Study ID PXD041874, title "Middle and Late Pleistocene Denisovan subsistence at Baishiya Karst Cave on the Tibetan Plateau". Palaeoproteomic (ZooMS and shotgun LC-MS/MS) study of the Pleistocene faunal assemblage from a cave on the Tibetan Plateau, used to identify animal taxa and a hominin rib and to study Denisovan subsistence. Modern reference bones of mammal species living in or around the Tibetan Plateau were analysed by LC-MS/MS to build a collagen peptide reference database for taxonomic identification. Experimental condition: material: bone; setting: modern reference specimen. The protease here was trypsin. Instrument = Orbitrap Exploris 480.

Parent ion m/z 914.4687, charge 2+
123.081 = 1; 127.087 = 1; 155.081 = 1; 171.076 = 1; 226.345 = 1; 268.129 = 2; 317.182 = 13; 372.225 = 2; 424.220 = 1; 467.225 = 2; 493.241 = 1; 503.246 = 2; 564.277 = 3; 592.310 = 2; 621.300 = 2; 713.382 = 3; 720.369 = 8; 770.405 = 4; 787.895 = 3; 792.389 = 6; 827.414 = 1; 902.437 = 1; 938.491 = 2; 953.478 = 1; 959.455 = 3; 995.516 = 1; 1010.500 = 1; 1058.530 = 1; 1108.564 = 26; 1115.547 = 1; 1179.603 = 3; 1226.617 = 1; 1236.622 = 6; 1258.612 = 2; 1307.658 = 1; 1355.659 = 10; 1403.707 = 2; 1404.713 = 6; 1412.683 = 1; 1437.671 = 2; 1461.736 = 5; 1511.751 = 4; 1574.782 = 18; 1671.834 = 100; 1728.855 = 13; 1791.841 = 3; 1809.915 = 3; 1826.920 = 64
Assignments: 127.087: GP-CO internal, 155.081: GP internal, 171.076: P[Oxidation]G internal, 268.129: GPP[Oxidation] internal, 317.182: y(3), 424.220: b(5), 467.225: P[Oxidation]GPAGA internal, 493.241: PP[Oxidation]GPAG internal, 503.246: y(5), 592.310: b(7), 713.382: y(7), 720.369: b(9), 770.405: y(8), 787.895: y(18) 2+, 827.414: y(19)-H2O 2+, 938.491: y(10), 995.516: y(11), 1058.530: b(13), 1108.564: y(12), 1115.547: b(14), 1179.603: y(13), 1236.622: y(14), 1307.658: y(15), 1404.713: y(16), 1461.736: y(17), 1511.751: b(18), 1574.782: y(18), 1671.834: y(19), 1728.855: y(20)
Leading candidate: VGPP[Oxidation]GPAGAP[Oxidation]GPAGPIGEP[Oxidation]GK (35%) or VGPP[Oxidation]GPAGAP[Oxidation]GPAGPLGEP[Oxidation]GK (35%) or none of these (30%)